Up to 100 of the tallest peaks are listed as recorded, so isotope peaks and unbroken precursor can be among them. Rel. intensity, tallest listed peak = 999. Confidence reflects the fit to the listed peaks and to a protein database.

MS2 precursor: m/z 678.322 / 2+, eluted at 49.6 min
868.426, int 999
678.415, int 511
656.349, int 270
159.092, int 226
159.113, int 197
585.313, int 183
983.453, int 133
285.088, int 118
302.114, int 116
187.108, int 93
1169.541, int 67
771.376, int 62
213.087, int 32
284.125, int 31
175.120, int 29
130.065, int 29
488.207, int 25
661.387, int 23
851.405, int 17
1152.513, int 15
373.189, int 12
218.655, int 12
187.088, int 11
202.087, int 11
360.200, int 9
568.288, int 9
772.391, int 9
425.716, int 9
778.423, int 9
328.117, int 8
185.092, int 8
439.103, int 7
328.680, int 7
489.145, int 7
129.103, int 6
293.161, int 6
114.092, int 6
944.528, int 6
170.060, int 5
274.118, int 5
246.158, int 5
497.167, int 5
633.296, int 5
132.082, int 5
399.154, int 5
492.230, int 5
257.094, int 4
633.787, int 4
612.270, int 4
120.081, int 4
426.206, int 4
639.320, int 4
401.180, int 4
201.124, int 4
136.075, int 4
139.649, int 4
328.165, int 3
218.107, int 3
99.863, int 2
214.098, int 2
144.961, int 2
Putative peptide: SVWDPDAPQNAR (firm)
Chemical formula: C58H86N18O20 | Calculated monoisotopic mass: 1354.6266 Da | Backbone bonds with an ion: 9 of 11 | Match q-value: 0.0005 | From protein: Protocadherin gamma-C3 (PCDHGC3, Q9UN70) | Species: Homo sapiens | Neutral mass: 1354.629 Da | Order taken from the database: S1-V2, P8-Q9
Peak labels:
mz,ion
175.120,y1
246.158,y2
360.200,y3
585.313,y5
656.349,y6
328.680,y6++
771.376,y7
868.426,y8
983.453,y9
492.230,y9++
1169.541,y10
187.108,b2
373.189,b3
488.207,b4
568.288,y5-NH3
639.320,y6-NH3
851.405,y8-NH3
425.716,y8-H2O++
426.206,y8-NH3++
1152.513,y10-NH3
159.113,a2
185.092,int DP-CO
213.087,int DP
274.118,int WD-CO
284.125,int PDA
302.114,int WD
328.117,int DPD
399.154,int DPDA
401.180,int VWD
159.092,Imm-W

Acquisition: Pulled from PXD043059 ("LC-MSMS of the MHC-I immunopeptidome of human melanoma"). The sample is from Homo sapiens. The analysis was done without digesting the sample with a protease. The mass spectrometer was orbitrap.